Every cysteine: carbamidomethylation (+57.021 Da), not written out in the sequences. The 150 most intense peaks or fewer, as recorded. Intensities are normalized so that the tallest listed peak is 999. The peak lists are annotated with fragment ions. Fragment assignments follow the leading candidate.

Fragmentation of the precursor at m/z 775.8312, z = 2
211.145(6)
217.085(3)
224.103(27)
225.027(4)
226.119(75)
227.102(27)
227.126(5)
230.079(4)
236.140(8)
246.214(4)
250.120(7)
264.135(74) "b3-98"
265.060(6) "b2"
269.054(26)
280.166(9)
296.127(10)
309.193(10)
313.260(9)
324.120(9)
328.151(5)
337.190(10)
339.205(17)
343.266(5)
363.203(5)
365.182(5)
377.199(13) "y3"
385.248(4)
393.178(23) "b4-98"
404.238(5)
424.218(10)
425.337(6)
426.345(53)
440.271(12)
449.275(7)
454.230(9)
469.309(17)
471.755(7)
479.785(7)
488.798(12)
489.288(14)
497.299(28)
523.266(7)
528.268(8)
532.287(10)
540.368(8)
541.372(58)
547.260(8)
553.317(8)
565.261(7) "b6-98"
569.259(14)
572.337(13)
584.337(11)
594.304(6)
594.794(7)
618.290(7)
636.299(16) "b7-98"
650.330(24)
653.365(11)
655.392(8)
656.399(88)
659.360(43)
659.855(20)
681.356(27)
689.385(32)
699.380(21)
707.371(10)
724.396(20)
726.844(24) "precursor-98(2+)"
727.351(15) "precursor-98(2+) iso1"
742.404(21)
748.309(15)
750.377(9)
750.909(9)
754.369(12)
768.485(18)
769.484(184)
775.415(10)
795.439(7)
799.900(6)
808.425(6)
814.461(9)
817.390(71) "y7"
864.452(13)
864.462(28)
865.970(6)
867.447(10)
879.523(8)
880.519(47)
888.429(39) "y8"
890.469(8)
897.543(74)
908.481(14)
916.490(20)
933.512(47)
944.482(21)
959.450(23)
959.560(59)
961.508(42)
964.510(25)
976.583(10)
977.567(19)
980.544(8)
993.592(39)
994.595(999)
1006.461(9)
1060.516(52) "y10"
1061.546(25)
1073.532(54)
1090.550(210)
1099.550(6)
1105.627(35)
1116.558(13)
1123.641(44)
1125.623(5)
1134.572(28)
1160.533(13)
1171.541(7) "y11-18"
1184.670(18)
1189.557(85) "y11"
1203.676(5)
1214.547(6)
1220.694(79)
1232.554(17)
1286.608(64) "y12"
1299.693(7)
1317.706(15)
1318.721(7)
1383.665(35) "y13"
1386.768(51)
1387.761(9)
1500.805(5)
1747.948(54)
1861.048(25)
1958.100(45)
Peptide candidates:
1. S[Phospho]PPETAAPVEDMAR	0.90
Modified residues: phosphorylation on S1
Molecular formula: C61H100N17O26PS
Monoisotopic mass: 1549.6484 Da
Explained intensity: 13%
Bond coverage: 7 of 13
Observed mass: 1549.648 Da
Residues whose order the peaks leave open: T5-A6, P8-D11, M12-R14

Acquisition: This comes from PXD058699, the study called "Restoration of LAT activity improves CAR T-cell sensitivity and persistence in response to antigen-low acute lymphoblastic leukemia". Derived from Homo sapiens. Proteins were digested with trypsin. Measurements were performed with Q Exactive HF-X as the instrument. The peak lists were processed by MaxQuant, which moves fragments of known charge to their 1+ m/z.